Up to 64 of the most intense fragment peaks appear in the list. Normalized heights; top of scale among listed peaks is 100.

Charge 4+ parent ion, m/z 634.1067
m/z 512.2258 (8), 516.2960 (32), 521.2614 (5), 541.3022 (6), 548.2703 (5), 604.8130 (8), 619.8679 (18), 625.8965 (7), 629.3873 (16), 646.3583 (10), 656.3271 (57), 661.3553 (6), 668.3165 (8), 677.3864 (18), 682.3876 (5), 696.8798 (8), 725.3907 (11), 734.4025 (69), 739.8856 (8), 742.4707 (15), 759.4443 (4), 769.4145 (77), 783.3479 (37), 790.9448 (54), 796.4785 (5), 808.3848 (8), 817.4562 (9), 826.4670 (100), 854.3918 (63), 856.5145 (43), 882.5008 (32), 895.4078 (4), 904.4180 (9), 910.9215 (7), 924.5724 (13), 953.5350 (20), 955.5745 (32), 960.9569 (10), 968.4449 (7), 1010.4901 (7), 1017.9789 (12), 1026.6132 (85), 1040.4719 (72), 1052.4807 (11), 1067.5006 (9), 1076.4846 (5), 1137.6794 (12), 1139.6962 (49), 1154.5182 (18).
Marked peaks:
826.47,y16^2+
769.41,b7
734.40,y14^2+
656.33,b6
790.94,y15^2+
882.50,b8
953.54,b9
677.39,y13^2+
619.87,y12^2+
924.57,y8
1137.68,y11
725.39,y14-H2O^2+
646.36,b19^3+
817.46,y16-H2O^2+
541.30,b5
796.48,y7
Hits:
* KDSPLDIIAINDTGGVKQASHLLK	99%
Molecular formula: C111H189N31O36
Calculated monoisotopic mass: 2532.3912 Da
Explained intensity: 45%
Cleavages seen: 12 of 23
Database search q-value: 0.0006
Measured neutral mass: 2532.398 Da

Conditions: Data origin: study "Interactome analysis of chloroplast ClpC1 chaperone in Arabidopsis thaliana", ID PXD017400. Sample species: Arabidopsis thaliana. Sample conditions: material: rosette leaf, StrepTactin affinity eluate. The digesting enzyme was trypsin. Recorded on Q Exactive.